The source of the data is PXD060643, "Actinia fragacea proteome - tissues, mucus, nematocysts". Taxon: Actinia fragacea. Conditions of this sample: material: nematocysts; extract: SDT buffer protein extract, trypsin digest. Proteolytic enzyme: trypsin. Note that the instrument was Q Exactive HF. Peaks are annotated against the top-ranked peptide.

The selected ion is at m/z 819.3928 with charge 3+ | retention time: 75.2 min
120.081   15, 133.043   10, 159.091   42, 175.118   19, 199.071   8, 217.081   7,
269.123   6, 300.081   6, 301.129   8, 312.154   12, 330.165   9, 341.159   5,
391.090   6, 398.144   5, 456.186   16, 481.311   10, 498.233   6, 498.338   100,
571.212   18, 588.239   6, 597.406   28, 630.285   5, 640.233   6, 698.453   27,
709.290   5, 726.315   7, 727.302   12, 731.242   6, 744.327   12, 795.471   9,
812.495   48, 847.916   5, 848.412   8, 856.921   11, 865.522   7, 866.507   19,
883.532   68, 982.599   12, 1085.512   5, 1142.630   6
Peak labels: 175.12 is y1, 498.34 is y4, 597.41 is y5, 698.45 is y6, 812.50 is y7, 883.53 is y8, 982.60 is y9, 1142.63 is y10, 856.92 is y15(2+), 217.08 is b2, 330.17 is b3, 630.29 is b5, 744.33 is b6, 481.31 is y4-17, 795.47 is y7-17, 865.52 is y8-18, 866.51 is y8-17, 847.92 is y15-18(2+), 848.41 is y15-17(2+), 199.07 is b2-18, 312.15 is b3-18, 498.23 is b4-18, 726.32 is b6-18, 727.30 is b6-17, 269.12 is int. NPG, 301.13 is int. WN, 341.16 is int. PGW, 391.09 is int. DDC[Carbamidomethyl], 456.19 is int. PGWD, 571.21 is int. PGWDD, 731.24 is int. PGWDDC[Carbamidomethyl], 133.04 is C(cam) immonium, 159.09 is W immonium
Top hit: ESLWNNPGWDDC[Carbamidomethyl]VANTVPLIR
How sure: firm
Also possible: none close
PTMs: carbamidomethylation on C12; Calculated monoisotopic mass: 2455.1590 Da; Precursor error: -1.0 ppm; Intensity explained: 92%; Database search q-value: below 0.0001; Protein: Protein NipSnap homolog 1-like (LOC116293613, A0A6P8HWA2); Observed mass: 2455.157 Da; Residues the ladder does not order: E1-S2, W4-N5, P7-D11, P18-I20